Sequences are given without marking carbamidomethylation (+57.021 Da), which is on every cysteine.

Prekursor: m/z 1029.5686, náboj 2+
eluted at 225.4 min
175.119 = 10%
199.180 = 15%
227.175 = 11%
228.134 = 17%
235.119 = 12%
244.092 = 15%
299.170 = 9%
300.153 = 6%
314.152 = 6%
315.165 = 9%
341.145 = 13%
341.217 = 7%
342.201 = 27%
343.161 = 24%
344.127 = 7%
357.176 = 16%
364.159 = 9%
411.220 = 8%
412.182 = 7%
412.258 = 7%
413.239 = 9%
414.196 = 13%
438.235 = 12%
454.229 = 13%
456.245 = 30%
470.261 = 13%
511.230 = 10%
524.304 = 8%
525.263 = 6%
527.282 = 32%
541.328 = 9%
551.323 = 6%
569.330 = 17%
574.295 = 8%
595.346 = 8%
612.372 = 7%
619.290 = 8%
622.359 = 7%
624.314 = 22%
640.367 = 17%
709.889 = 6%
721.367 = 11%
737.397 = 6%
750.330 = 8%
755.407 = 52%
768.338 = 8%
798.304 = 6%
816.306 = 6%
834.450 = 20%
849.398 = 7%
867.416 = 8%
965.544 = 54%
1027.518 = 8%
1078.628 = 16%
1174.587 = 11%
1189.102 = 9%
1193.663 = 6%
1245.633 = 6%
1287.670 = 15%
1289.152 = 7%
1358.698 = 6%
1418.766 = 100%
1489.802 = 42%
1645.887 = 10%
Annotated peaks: y6 = 755.407, y8 = 965.544, y9 = 1078.628, y10 = 1193.663, y12 = 1418.766, y12^2+ = 709.889, y13 = 1489.802, y15 = 1645.887, b2 = 227.175, b3 = 342.201, b4 = 413.239, b5 = 470.261, b6 = 569.330, b7 = 640.367, y6-H2O = 737.397, b6-H2O = 551.323, b7-H2O = 622.359, a2 = 199.180, a7 = 612.372, int(AGV) = 228.134, int(PH) = 235.119, int(QD) = 244.092, int(AGVA) = 299.170, int(LDA) = 300.153, int(PQD) = 341.145, int(DAGV) = 343.161, int(QDI) = 357.176, int(PHE) = 364.159, int(APQD) = 412.182, int(PQDI) = 454.229, int(PHEF) = 511.230, int(PLPHE) = 574.295, int(PHEFI) = 624.314, int(PLPHEF) = 721.367
Peptide candidates:
#1 LLDAGVAPQDIPLPHEFIL | 0.99
Molecular formula: C97H152N22O27; Calculated mass: 2057.1197 Da; Precursor error: +1.4 ppm; Intensity explained: 67%; Cleavages seen: 10 of 18; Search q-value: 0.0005; Neutral mass: 2057.123 Da

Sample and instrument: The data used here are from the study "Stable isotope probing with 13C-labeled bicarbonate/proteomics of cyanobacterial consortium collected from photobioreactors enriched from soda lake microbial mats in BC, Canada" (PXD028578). This sample is of Phormidium sp. OSCR origin. Conditions of this sample: material: cell pellet; treatment: 13C-bicarbonate (2% 13C); setting: stirred photobioreactor, 16:8 h light:dark. Digestion was done with trypsin. Mass spectrometer Q Exactive, fragmentation HCD.